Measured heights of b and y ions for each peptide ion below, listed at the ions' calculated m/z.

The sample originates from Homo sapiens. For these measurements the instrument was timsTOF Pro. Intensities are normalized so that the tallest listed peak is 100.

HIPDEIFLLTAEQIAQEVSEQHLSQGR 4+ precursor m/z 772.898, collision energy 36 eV
251.150 Th, 34 b2
426.716 Th, 41 b7++
570.791 Th, 71 y10++
590.324 Th, 33 b10++
592.273 Th, 38 b5
697.374 Th, 40 y6
705.357 Th, 10 b6
734.861 Th, 41 y13++
825.433 Th, 46 y7
852.425 Th, 40 b7
855.432 Th, 100 y15++
919.953 Th, 84 y16++
955.472 Th, 49 y17++
965.509 Th, 33 b8
1005.996 Th, 46 y18++
1041.507 Th, 36 y9
1062.538 Th, 56 y19++
1078.593 Th, 28 b9
1140.576 Th, 22 y10
1179.641 Th, 50 b10
1250.678 Th, 30 b11
1397.677 Th, 16 y12

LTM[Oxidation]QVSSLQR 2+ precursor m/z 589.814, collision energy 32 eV
303.178 Th, 29 y2
416.262 Th, 36 y3
490.233 Th, 27 b4
503.294 Th, 20 y4
589.301 Th, 22 b5
590.326 Th, 100 y5
689.394 Th, 45 y6
817.453 Th, 66 y7
964.488 Th, 23 y8
1065.536 Th, 20 y9

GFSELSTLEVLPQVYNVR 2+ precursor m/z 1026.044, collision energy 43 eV
388.230 Th, 92 y3
421.172 Th, 42 b4
534.256 Th, 26 b5
551.294 Th, 87 y4
621.288 Th, 73 b6
650.362 Th, 28 y5
722.336 Th, 20 b7
778.421 Th, 39 y6
835.420 Th, 23 b8
875.473 Th, 100 y7
964.462 Th, 55 b9
988.557 Th, 36 y8
1063.531 Th, 47 b10
1087.626 Th, 41 y9
1176.615 Th, 25 b11
1216.668 Th, 83 y10
1430.800 Th, 17 y12